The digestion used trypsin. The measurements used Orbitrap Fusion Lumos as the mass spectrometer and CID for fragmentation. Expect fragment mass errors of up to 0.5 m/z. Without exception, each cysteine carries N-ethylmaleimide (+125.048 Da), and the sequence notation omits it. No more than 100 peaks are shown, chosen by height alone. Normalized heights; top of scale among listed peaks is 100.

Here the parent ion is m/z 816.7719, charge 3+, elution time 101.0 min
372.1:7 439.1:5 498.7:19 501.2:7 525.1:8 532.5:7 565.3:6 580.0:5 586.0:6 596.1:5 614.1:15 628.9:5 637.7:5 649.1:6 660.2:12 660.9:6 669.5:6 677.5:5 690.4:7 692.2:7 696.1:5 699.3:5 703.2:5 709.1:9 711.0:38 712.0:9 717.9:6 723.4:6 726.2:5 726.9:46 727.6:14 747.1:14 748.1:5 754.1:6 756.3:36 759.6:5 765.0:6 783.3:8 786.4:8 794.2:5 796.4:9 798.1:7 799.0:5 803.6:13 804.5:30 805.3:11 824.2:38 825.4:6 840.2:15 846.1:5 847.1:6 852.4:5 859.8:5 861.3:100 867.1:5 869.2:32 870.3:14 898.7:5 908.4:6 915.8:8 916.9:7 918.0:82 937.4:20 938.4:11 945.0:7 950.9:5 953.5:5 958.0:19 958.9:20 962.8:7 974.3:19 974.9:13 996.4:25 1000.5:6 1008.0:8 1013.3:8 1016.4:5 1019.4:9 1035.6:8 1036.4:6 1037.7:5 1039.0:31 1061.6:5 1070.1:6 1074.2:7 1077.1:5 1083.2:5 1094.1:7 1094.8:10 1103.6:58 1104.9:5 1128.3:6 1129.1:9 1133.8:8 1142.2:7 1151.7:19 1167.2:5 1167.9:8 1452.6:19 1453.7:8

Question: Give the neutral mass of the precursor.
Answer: In daltons, 2447.294, from (m/z − 1.00728) × 3.

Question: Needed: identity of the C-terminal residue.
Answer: K, lysine.

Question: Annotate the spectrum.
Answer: 525.1: y4; 711.0: y5; 824.2: y6; 937.4: y7; 1452.6: y12; 726.9: y12(2+); 861.3: y14(2+); 918.0: y15(2+); 974.3: y16(2+); 1039.0: y17(2+); 1103.6: y18(2+); 1167.9: y19(2+); 372.1: b3; 501.2: b4; 614.1: b5; 840.2: b7; 996.4: b8; 498.7: b8(2+); 756.3: b13(2+); 869.2: b15(2+); 1019.4: b17(2+); 1070.1: b18(2+); 1151.7: b19(2+); 709.1: b6-18; 796.4: y13-17(2+) or y13-18(2+); 712.0: y5 iso1; 825.4: y6 iso1; 938.4: y7 iso1; 1453.7: y12 iso1

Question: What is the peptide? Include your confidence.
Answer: LEEELIIRPTSETIIWNTYK
Assignment confidence: confident, 99%

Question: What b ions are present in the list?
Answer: b3, b4, b5, b7, b8, b13, b15, b17, b18 and b19.

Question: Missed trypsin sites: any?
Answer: The peptide contains none.

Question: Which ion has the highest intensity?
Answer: The signal at m/z 861.3 is annotated y14(2+): the last 14 residues (IRPTSETIIWNTYK), charge 2+.

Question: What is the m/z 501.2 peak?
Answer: That peak, m/z 501.2, is b4: the first 4 residues (LEEE), charge 1+.